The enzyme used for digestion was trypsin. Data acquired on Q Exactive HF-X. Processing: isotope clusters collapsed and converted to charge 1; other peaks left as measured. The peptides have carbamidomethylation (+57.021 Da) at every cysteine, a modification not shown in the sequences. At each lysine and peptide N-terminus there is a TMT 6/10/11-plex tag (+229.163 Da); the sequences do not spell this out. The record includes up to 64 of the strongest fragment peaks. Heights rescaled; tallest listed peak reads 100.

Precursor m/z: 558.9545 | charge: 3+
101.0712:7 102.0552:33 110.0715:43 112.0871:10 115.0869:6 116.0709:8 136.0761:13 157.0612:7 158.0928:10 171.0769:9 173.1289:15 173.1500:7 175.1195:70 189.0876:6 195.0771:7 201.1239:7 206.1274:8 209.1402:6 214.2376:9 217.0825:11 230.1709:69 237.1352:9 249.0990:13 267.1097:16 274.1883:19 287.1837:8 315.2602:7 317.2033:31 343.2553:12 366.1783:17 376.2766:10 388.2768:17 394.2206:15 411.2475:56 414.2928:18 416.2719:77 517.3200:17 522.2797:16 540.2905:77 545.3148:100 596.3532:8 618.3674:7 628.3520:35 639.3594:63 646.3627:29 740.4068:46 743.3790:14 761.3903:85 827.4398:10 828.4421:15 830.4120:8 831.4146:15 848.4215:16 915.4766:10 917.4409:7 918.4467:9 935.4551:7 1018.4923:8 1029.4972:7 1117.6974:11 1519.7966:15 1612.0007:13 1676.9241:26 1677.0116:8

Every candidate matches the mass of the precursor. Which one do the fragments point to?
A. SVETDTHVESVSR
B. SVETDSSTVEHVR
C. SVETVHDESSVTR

Best fit: B

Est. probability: 0.99
Peak identities: 102.0552 [imm(E)]; 110.0715 [imm(H)]; 112.0871 [imm(R-NH3)]; 158.0928 [y1-NH3]; 171.0769 [int. ST-H2O]; 173.1289 [int. TV-CO]; 175.1195 [y1]; 189.0876 [int. ST]; 201.1239 [int. TV]; 206.1274 [y3++]; 209.1402 [int. HV-CO]; 217.0825 [int. TD]; 230.1709 [tag ion]; 237.1352 [int. HV]; 249.0990 [int. EH-H2O]; 267.1097 [int. EH]; 274.1883 [y2]; 317.2033 [b1]; 366.1783 [int. VEH]; 388.2768 [a2]; 394.2206 [y3-NH3]; 411.2475 [y3]; 416.2719 [b2]; 517.3200 [a3]; 522.2797 [y4-H2O]; 540.2905 [y4]; 545.3148 [b3]; 618.3674 [a4]; 628.3520 [b4-H2O]; 639.3594 [y5]; 646.3627 [b4]; 740.4068 [y6]; 743.3790 [b5-H2O]; 761.3903 [b5]; 827.4398 [y7]; 830.4120 [b6-H2O]; 848.4215 [b6]; 917.4409 [b7-H2O]; 935.4551 [b7]; 1018.4923 [b8-H2O]; 1029.4972 [y9]